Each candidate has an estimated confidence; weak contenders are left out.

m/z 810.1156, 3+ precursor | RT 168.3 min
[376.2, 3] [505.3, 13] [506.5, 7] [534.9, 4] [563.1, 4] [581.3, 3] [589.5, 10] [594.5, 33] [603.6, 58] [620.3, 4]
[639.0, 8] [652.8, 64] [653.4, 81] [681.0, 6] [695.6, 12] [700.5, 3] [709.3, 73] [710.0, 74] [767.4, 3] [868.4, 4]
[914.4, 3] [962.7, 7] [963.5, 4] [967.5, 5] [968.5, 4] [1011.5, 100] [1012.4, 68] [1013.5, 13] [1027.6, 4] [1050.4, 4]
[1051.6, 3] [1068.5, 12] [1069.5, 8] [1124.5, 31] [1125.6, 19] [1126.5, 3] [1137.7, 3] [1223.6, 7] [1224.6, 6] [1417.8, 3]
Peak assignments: 1011.5 is y6, 709.3 is b10^2+, 1012.4 is y6 13C, 652.8 is b9^2+, 603.6 is b8^2+, 594.5 is b8-H2O^2+, 1124.5 is y7, 1125.6 is y7 13C, 505.3 is y2, 1068.5 is b7, 1069.5 is b7 13C, 962.7 is b14^2+, 1223.6 is y8, 1224.6 is y8 13C, 681.0 is y9^2+, 967.5 is b6, 1050.4 is b7-H2O, 868.4 is b5, 968.5 is b6 13C, 620.3 is y3, 767.4 is y4, 1417.8 is b10, 700.5 is b10-H2O^2+, 376.2 is y1, 914.4 is y5
Assignment: [TMT6plex]-YAYIQVTHVIPFFDEK[TMT6plex], probability 99%
Modified residues: a TMT 6/10/11-plex tag on the N-terminus and a TMT 6/10/11-plex tag on K16; Chemical formula: C112[13C]8H176N22[15N]2O29; Monoisotopic mass: 2427.3244 Da; Mass error: +0.2 ppm; Cleavages seen: 11 of 15; Neutral mass: 2427.325 Da; Order not fixed by the main ion series: Y1-Q5

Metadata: Sampled organism(s): Homo sapiens. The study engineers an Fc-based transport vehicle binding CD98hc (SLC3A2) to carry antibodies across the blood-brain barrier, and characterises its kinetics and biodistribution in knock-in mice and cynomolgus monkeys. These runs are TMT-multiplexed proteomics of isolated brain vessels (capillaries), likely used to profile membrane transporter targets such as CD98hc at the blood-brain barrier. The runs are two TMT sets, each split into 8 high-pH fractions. Enzyme: trypsin. Instrument: Orbitrap Fusion (fragmentation by CID). Low-resolution MS/MS; allow 0.5 m/z on fragment masses.